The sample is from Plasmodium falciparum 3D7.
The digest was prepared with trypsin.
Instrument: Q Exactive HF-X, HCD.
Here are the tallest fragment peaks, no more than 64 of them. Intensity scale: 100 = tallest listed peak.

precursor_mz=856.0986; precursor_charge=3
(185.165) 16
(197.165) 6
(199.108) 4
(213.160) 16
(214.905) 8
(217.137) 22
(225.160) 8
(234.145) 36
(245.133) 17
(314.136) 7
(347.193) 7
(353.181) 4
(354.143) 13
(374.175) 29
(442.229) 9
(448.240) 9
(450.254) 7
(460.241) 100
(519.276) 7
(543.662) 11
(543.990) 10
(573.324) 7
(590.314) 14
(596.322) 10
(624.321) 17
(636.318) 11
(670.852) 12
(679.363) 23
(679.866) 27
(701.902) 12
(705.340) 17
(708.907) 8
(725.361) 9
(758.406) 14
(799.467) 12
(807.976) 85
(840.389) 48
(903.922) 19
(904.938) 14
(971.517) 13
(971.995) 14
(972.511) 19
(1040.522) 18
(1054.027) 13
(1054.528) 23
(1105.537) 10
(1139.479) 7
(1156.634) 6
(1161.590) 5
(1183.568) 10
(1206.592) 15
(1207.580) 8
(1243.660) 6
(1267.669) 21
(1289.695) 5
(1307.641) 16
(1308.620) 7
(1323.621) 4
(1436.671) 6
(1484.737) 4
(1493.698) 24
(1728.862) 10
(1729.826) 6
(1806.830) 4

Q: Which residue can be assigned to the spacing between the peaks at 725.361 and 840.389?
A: Peak-to-peak difference 115.028; matches aspartate (D), residue mass 115.027.

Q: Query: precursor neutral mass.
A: Multiplying (m/z − 1.00728) by 3 gives a neutral mass of 2565.274 Da.

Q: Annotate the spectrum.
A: 234.145 (y2) | 460.241 (y4) | 573.324 (y5) | 758.406 (y7) | 971.517 (y9) | 1156.634 (y11) | 1243.660 (y12) | 971.995 (y18++) | 1040.522 (y19++) | 1161.590 (y21++) | 245.133 (b2) | 374.175 (b3) | 624.321 (b5) | 725.361 (b6) | 840.389 (b7) | 1323.621 (b11) | 904.938 (b16++) | 1054.027 (b19++) | 442.229 (y4-H2O) | 1484.737 (y14-NH3) | 217.137 (a2) | 596.322 (a5) | 314.136 (internal TDP) | 354.143 (internal HTD) | 1054.528 (b19++ isotope)

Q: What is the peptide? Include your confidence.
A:
#1 LMELHTDPKEESGKNVNALPESK (0.99)

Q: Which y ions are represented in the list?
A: y2, y4, y5, y7, y9, y11, y12, y18, y19 and y21.

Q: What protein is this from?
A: Small ribosomal subunit protein eS1 (RPS3A, O97313), residues 228 to 250.

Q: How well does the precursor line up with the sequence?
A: -0.2 ppm, based on a calculated m/z of 856.0988.

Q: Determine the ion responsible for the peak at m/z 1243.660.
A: m/z 1243.660: y12, the last 12 residues (SGKNVNALPESK), charge 1+.